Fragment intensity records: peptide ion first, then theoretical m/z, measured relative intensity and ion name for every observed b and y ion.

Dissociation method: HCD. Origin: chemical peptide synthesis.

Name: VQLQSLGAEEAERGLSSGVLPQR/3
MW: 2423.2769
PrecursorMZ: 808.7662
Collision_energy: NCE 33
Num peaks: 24
175.119 9 y_1
228.134 75 b_2
341.218 15 b_3
400.230 8 y_3
469.277 2 b_4
513.314 2 y_4
556.309 2 b_5
585.341 7 y_11++
649.862 2 y_12++
669.393 4 b_6
669.404 4 y_6
685.381 11 y_13++
749.902 13 y_14++
756.436 3 y_7
814.424 11 y_15++
843.468 6 y_8
849.942 15 y_16++
878.447 82 b_17++
878.453 82 y_17++
934.995 32 y_18++
978.511 87 y_19++
1013.574 5 y_10
1042.540 58 y_20++
1099.082 100 y_21++

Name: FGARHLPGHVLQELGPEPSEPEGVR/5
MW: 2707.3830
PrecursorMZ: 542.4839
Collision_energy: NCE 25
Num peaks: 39
175.119 5 y_1
205.097 1 b_2
228.131 1 b_6+++
274.187 1 y_2
279.156 91 y_5++
331.209 15 y_3
341.693 8 b_6++
343.677 1 y_6++
358.198 1 b_10+++
395.893 1 b_11+++
432.235 1 b_4
435.719 46 y_8++
438.579 7 b_12+++
460.251 12 y_4
481.593 23 b_13+++
487.259 7 b_9++
519.288 10 b_14+++
536.794 8 b_10++
538.295 35 b_15+++
548.767 2 y_10++
557.304 100 y_5
569.294 3 b_5
570.646 6 b_16+++
577.278 2 y_11++
593.336 7 b_11++
613.660 11 b_17+++
657.365 10 b_12++
682.378 6 b_6
686.347 9 y_6
721.886 39 b_13++
773.379 10 y_7
778.428 24 b_14++
779.431 10 b_7
806.939 47 b_15++
870.432 13 y_8
919.987 20 b_17++
973.511 1 b_9
1072.580 1 b_10
1185.664 1 b_11

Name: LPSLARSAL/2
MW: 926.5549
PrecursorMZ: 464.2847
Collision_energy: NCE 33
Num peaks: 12
132.102 12 y_1
203.139 2 y_2
211.144 6 b_2
298.176 3 b_3
398.737 4 b_8++
407.743 60 y_8++
446.272 3 y_4
517.309 20 y_5
630.393 30 y_6
717.425 100 y_7
796.468 4 b_8
814.478 36 y_8

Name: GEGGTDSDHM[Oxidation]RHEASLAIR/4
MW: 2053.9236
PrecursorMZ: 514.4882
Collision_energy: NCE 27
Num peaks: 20
175.119 1 y_1
187.071 12 b_2
244.093 1 b_3
359.240 1 y_3
446.235 2 y_11+++
472.324 1 y_4
513.588 4 y_13+++
526.802 1 y_9++
551.930 3 y_14+++
559.356 1 y_5
585.613 5 y_15+++
600.319 1 y_10++
604.620 8 y_16+++
623.627 100 y_17+++
630.393 2 y_6
668.849 3 y_11++
726.362 1 y_12++
759.436 1 y_7
769.878 1 y_13++
827.392 1 y_14++

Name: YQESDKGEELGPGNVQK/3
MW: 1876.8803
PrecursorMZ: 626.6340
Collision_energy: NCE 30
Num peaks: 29
147.113 19 y_1
275.171 10 y_2
292.129 56 b_2
321.682 44 y_6++
350.193 21 y_7++
374.240 7 y_3
406.735 5 y_8++
421.172 10 b_3
469.199 4 b_8++
488.283 3 y_4
545.304 15 y_5
590.262 4 b_10++
618.773 3 b_11++
642.357 62 y_6
685.849 6 y_13++
699.378 84 y_7
729.365 30 y_14++
751.326 3 b_6
752.831 5 b_14++
793.886 100 y_15++
808.347 3 b_7
812.462 20 y_8
857.916 14 y_16++
937.390 7 b_8
941.505 8 y_9
1066.432 22 b_9
1127.569 10 y_11
1179.516 4 b_10
1236.538 3 b_11

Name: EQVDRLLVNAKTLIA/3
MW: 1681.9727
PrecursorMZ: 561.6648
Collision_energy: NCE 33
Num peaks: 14
203.139 15 y_2
258.108 48 b_2
371.198 21 b_6++
616.403 16 y_6
663.909 45 y_12++
684.386 16 b_12++
713.443 100 y_13++
730.446 63 y_7
740.928 14 b_13++
741.389 48 b_6
829.514 30 y_8
854.473 51 b_7
953.541 27 b_8
1067.584 41 b_9